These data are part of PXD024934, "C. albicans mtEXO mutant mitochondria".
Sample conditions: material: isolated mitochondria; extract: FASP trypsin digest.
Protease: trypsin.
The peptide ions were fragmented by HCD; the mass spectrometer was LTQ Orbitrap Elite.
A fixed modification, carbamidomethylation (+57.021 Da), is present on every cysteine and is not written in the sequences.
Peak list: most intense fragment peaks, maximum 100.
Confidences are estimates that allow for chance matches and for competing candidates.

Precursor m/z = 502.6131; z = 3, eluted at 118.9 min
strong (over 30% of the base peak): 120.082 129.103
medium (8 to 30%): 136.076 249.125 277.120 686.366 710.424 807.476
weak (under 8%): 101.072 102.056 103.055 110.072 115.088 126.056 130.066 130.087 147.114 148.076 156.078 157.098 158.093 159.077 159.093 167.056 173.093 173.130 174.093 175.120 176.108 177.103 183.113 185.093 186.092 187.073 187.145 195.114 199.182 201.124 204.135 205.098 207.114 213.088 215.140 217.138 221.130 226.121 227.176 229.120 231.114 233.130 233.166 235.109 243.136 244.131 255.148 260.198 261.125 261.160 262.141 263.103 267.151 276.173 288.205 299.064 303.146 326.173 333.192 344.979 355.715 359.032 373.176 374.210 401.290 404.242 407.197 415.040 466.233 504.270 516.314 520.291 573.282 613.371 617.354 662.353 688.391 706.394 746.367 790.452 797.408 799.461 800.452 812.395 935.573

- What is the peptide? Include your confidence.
  - FEFFKPPPDILR: near certain

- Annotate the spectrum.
  E immonium at 102.056; F immonium at 120.082; y1-NH3 at 158.093; y1 at 175.120; internal PD-CO at 185.093; internal PP at 195.114; internal IL-CO at 199.182; internal DI-CO at 201.124; internal PD at 213.088; internal IL at 227.176; internal DI at 229.120; a2 at 249.125; internal FK at 276.173; b2 at 277.120; y2 at 288.205; internal PDI at 326.173; y6 2+ at 355.715; y3 at 401.290; y7 2+ at 404.242; internal PPPD at 407.197; y4 at 516.314; internal FFKP at 520.291; y5 at 613.371; y6 at 710.424; y7-NH3 at 790.452; y7 at 807.476; y8 at 935.573

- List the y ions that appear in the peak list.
  y1, y2, y3, y4, y5, y6, y7 and y8.

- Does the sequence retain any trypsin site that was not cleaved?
  There are none.

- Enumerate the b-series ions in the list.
  b2.

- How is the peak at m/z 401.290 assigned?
  At m/z 401.290: y3, corresponding to the last 3 residues (ILR), charge 1+.